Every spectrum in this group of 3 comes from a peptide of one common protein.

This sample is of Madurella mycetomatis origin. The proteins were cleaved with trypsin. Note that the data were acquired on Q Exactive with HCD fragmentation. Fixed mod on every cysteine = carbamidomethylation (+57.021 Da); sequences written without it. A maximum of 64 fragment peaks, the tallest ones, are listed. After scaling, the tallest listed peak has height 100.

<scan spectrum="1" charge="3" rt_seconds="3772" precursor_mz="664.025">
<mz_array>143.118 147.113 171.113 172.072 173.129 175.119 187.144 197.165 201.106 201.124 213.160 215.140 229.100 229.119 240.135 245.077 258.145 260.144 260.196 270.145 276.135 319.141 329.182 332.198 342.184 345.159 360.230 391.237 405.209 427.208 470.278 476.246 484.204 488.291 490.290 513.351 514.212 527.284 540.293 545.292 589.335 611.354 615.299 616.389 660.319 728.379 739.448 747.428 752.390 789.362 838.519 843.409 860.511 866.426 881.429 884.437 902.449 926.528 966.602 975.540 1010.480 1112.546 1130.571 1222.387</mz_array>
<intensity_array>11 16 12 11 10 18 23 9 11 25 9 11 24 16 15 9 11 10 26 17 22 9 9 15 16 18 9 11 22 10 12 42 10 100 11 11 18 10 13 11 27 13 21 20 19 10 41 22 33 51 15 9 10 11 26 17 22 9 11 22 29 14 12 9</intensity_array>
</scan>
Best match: SSIKEDEILDIMKPMLK (firm)
Ion assignments:
y(1): 147.113
y(2): 260.196
y(3): 391.237
y(4): 488.291
y(5): 616.389
y(6): 747.428
y(7): 860.511
y(8): 975.540
b(5): 545.292
b(6): 660.319
b(7): 789.362
b(8): 902.449
b(10): 1130.571
y(4)-H2O: 470.278
b(3)-H2O: 270.145
b(5)-H2O: 527.284
b(8)-H2O: 884.437
b(10)-H2O: 1112.546
int PML: 342.184

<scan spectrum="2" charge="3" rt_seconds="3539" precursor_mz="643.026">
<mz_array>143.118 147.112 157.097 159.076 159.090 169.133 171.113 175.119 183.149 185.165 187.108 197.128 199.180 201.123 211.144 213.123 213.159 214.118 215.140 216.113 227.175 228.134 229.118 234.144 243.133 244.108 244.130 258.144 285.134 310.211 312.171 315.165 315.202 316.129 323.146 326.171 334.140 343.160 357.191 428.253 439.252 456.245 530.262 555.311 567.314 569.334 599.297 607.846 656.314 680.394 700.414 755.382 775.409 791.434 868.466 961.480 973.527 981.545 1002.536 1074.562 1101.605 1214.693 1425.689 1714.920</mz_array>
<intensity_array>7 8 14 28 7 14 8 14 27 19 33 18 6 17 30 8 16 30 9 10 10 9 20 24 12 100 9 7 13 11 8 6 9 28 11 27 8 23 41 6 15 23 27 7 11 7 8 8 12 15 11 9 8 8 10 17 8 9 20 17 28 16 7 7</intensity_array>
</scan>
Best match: SAVGGVEIIVGHQLGYISK (firm)
Ion assignments:
y(1): 147.112
y(2): 234.144
y(5): 567.314
y(6): 680.394
y(9): 1002.536
y(10): 1101.605
y(11): 1214.693
y(11) 2+: 607.846
b(2): 159.076
b(3): 258.144
b(4): 315.165
y(7)-NH3: 791.434

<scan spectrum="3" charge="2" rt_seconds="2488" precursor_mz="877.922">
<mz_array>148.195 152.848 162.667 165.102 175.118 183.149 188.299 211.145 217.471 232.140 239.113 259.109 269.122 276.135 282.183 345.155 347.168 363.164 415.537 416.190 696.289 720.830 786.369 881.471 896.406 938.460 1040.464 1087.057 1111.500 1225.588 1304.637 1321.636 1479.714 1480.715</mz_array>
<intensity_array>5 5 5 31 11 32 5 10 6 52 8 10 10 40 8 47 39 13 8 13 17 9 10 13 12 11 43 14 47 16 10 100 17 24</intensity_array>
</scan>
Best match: FQSAPIAGSSIYADDGR (firm)
Ion assignments:
y(1): 175.118
y(2): 232.140
y(3): 347.168
y(6): 696.289
y(8): 896.406
y(10): 1040.464
y(11): 1111.500
y(13): 1321.636
y(15): 1479.714
b(2): 276.135
b(3): 363.164
y(13)-NH3: 1304.637
b(2)-NH3: 259.109
b(3)-H2O: 345.155
b(4)-H2O: 416.190
int PI-CO: 183.149
int PI: 211.145
int API: 282.183
y(15) isotope: 1480.715

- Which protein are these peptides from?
  Sulfite reductase [NADPH] subunit beta (MMYC01_205688, A0A175W523).